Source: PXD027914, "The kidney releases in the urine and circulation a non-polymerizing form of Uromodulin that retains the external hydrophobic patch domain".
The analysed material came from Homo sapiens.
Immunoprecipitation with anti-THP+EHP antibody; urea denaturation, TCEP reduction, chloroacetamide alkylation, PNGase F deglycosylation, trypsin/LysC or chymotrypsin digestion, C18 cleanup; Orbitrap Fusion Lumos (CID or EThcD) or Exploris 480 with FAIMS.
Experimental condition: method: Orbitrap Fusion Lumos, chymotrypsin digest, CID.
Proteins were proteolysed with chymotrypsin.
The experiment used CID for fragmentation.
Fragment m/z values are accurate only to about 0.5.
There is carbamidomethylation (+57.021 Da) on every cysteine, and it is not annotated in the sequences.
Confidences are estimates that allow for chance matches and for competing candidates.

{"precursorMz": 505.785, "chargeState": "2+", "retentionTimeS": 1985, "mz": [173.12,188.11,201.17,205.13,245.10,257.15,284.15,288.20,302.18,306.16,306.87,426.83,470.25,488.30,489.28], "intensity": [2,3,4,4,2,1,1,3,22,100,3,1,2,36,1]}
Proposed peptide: TGPDPVLVGR
Confidence: doubtful, 15%
Runners-up: GGAAAAAAALLGP (doubtful, 10%); other (leaning, 75%)
More than one sequence is compatible with the scan.
Measured neutral mass: 1009.555 Da
Fragment ions for the first candidate: none made